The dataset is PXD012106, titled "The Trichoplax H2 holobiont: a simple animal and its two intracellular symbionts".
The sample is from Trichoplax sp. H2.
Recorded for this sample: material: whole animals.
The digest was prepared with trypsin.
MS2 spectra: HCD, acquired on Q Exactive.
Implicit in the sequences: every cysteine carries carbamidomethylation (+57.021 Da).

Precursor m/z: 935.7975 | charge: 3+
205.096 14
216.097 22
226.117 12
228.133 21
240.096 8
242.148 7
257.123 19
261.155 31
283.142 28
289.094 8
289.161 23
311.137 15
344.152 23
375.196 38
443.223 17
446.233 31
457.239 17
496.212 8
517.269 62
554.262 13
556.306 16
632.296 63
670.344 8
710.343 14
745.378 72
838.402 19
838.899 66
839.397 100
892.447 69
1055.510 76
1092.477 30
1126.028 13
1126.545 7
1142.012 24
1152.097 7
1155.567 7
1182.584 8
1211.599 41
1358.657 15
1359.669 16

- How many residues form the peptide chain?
  It has 24 residues.

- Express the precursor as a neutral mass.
  Applying (m/z − 1.00728) × 3 yields 2804.371 Da.

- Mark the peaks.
  * 261.155 = y2
* 375.196 = y3
* 446.233 = y4
* 517.269 = y5
* 632.296 = y6
* 745.378 = y7
* 892.447 = y8
* 1055.510 = y9
* 1211.599 = y11
* 1358.657 = y12
* 443.223 = b4
* 556.306 = b5
* 670.344 = b6
* 205.096 = int. FG
* 216.097 = int. SQ
* 228.133 = int. LN
* 242.148 = int. QL
* 257.123 = int. QQ
* 283.142 = int. YF-28
* 311.137 = int. YF
* 344.152 = int. SQQ
* 457.239 = int. SQQL
* 554.262 = int. KDYF
* 1359.669 = y12 isotope

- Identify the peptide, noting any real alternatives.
  VSQQLNLEEKDYFGVYFLDAANNK (confidence 99%)

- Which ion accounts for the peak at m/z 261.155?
  Ion: y2. m/z: 261.155. Corresponds to the last 2 residues (NK), charge 1+.

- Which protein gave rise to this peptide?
  FERM domain-containing protein (TRIADDRAFT_64069, B3S275, Trichoplax adhaerens), residues 14 to 37.

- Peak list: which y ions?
  y2, y3, y4, y5, y6, y7, y8, y9, y11 and y12.

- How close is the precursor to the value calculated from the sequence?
  The theoretical m/z is 935.7959, which gives an error of +1.8 ppm.